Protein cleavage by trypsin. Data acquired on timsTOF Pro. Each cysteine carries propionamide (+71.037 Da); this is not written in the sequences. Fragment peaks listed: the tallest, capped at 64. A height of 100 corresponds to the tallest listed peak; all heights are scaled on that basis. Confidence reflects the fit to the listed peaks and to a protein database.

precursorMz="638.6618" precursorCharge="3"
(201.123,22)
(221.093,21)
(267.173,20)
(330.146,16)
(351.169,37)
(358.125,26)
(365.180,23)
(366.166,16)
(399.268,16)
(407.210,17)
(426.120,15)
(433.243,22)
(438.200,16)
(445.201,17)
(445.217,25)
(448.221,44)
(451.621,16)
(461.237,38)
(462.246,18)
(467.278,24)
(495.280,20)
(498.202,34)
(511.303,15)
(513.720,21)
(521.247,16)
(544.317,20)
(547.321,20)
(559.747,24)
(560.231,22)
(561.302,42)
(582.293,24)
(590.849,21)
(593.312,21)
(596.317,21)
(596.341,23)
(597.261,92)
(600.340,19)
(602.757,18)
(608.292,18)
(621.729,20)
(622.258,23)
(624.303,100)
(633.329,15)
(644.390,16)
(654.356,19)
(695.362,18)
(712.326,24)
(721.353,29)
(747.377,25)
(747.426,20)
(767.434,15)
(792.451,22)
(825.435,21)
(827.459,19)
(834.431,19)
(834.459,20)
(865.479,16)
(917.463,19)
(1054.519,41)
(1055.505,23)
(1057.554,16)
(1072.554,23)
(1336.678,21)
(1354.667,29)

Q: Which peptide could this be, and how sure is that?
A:
#1 SPYLYPLYGLGELPQGF	99%

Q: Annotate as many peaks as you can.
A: b5 at 624.303; y4 at 448.221; y5 at 561.302; b9 at 1054.519; b4 at 461.237; y3 at 351.169; b6 at 721.353; y7 at 747.377; a4 at 433.243; y9 at 917.463; b7 at 834.431; b3-H2O at 330.146